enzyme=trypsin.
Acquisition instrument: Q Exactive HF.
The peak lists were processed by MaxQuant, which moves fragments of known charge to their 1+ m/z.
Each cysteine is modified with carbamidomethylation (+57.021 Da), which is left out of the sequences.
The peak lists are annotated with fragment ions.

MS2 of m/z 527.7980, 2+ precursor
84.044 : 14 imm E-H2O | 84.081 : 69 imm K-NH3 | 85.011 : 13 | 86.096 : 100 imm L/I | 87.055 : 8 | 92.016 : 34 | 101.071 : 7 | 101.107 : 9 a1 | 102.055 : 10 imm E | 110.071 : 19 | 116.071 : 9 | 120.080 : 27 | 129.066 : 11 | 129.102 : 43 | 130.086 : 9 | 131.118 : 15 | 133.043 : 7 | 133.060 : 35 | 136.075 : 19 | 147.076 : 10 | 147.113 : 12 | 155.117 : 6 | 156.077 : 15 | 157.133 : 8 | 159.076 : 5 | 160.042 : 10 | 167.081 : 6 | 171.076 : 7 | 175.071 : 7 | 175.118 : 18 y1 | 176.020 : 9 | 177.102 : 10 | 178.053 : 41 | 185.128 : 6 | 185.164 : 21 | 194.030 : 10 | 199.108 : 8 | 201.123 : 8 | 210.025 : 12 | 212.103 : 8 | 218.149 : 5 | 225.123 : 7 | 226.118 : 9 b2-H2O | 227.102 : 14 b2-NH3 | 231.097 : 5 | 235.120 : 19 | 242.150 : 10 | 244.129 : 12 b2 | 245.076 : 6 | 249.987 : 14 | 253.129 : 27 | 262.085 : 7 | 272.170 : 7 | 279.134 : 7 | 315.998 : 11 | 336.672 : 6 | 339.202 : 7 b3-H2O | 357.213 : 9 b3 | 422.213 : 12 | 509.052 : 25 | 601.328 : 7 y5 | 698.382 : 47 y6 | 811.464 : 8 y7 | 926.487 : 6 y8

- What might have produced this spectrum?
  KDLPSPIER (almost certain)

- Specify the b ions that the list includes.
  b2 and b3.

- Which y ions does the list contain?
  y1, y5, y6, y7 and y8.

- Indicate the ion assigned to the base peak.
  m/z 86.096 corresponds to imm L/I, i.e. the immonium ion of leucine or isoleucine.

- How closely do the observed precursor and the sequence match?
  The mass error is -0.4 ppm, as the calculated m/z is 527.7982.